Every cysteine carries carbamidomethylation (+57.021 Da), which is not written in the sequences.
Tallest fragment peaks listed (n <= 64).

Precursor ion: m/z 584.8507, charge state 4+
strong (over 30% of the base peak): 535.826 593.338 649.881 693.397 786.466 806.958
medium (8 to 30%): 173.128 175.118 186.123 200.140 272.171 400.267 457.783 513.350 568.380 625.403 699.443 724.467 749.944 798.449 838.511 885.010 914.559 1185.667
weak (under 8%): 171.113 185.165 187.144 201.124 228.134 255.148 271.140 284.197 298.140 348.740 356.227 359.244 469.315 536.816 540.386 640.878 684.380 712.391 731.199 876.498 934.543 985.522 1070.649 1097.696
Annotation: int(LG) 171.11, int(LS-CO) 173.13, y1 175.12, b2 186.12, int(NL-CO) 200.14, int(LS) 201.12, int(NL) 228.13, y2-NH3 255.15, int(GVN) 271.14, y2 272.17, int(LGL) 284.20, b4 356.23, y3 400.27, y7++ 457.78, b5 469.32, y4 513.35, y9++ 535.83, a6 540.39, b6 568.38, y10++ 593.34, b7 625.40, y11-H2O++ 640.88, y11++ 649.88, y12-H2O++ 684.38, y12++ 693.40, y5 699.44, b8 724.47, y13++ 749.94, y6 786.47, y14-NH3++ 798.45, y14++ 806.96, b9 838.51, y16-NH3++ 876.50, y16++ 885.01, y7 914.56, y17++ 934.54, y9 1070.65, y10 1185.67
Interpretation: GKLGLVGVNLSLDGVKSWLKPR
Estimated confidence: 99%
Modifications: none
Molecular formula: C107H182N30O28
Calculated mass: 2335.3740 Da
Explained intensity: 94%
Backbone bonds with an ion: 18 of 21
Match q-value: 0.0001
Source protein: ATP-citrate synthase (Acly, Q91V92)
Taxon: Mus musculus
Residues whose order the peaks leave open: G1-K2, L3-G4, G14-V15

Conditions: Species: Mus musculus. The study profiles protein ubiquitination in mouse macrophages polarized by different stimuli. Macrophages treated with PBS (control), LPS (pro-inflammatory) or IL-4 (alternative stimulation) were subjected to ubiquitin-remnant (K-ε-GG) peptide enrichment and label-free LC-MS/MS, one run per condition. Sample details: material: macrophages; treatment: lipopolysaccharide; extract: K-ε-GG ubiquitin remnant peptide enrichment. Digestion enzyme: trypsin. Setup: Q Exactive, HCD.